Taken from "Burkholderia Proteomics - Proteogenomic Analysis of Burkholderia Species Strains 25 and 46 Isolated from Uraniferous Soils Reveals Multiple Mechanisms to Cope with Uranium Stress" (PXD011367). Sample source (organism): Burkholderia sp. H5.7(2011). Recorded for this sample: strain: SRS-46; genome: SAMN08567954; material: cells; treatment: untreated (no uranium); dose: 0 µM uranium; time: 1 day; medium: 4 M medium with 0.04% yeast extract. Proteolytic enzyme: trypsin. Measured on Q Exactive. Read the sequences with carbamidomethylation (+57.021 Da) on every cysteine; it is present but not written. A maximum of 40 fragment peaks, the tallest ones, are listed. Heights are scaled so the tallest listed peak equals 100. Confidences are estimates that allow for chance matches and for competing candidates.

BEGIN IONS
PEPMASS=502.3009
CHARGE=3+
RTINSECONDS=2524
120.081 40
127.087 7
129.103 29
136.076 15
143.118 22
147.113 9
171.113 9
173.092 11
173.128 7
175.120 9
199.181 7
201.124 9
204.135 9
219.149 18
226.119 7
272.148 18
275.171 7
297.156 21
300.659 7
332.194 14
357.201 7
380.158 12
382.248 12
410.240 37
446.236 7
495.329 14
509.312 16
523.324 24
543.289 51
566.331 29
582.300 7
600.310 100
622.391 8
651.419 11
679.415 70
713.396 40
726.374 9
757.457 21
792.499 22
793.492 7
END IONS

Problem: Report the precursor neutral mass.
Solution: 1503.881 Da, which is the difference m/z − 1.00728 multiplied by 3.

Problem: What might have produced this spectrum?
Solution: {"IPAGAIVGIIGPNGAGK": 0.99}

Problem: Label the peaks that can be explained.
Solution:
ion	m/z
y1	147.113
y2	204.135
y3	275.171
y4	332.194
y5	446.236
y6	543.289
y6(2+)	272.148
y7	600.310
y7(2+)	300.659
y8	713.396
y8(2+)	357.201
b5	410.240
b6	523.324
b7	622.391
b8	679.415
b9	792.499
y1-H2O	129.103
a5	382.248
a6	495.329
a8	651.419
int(GI-CO)	143.118
int(GI)	171.113
int(PAG)	226.119
int(PAGA)	297.156
int(PAGAIV)	509.312

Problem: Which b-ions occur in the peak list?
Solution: b5, b6, b7, b8 and b9.

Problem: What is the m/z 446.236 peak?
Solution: The identity of the m/z 446.236 peak is y5: the last 5 residues (NGAGK), charge 1+.

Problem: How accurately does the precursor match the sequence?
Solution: The calculated m/z is 502.2997, so the error is +2.4 ppm.